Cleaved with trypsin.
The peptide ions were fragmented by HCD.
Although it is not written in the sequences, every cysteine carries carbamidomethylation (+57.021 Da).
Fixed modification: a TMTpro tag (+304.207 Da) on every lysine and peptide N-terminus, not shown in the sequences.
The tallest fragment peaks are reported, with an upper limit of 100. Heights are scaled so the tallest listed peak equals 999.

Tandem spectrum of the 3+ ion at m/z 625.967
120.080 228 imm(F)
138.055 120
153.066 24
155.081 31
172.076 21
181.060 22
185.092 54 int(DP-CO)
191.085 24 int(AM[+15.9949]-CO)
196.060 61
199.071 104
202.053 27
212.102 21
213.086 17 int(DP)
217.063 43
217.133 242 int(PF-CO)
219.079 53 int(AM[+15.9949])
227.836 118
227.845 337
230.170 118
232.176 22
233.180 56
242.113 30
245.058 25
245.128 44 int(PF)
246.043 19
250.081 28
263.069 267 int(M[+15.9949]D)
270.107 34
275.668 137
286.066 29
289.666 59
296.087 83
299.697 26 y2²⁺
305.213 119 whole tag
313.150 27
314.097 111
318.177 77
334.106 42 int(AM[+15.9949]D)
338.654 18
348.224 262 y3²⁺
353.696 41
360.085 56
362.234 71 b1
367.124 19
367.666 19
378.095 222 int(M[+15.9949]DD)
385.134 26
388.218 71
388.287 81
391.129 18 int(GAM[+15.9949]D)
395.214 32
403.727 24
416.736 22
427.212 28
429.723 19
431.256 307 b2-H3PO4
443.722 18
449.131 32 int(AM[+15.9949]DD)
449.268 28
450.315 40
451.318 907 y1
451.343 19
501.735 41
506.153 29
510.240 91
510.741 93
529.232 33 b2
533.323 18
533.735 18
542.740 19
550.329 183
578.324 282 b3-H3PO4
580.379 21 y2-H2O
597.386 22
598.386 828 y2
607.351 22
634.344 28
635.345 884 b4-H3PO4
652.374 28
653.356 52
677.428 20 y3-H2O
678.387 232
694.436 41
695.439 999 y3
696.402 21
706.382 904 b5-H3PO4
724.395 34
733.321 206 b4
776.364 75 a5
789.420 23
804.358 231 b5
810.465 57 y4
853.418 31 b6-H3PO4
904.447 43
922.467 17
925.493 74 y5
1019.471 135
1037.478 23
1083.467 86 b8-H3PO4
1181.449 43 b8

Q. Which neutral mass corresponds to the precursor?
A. 1874.879 Da, where the mass equals 3 times (m/z − 1.00728).

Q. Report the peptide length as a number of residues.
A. Its length is 11 residues.

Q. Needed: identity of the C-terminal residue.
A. Lysine, symbol K.

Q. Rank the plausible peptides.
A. GS[+79.9663]FGAM[+15.9949]DDPFK
Probability: 99%

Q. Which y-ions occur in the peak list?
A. y1, y2, y3, y4 and y5.

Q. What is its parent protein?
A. Epidermal growth factor receptor substrate 15-like 1 (EPS15L1, Q9UBC2), residues 592 to 602.

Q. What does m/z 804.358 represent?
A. Ion b5 is the peak at m/z 804.358: the first 5 residues (GSFGA), charge 1+.

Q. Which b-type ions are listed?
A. b1, b2, b4, b5 and b8.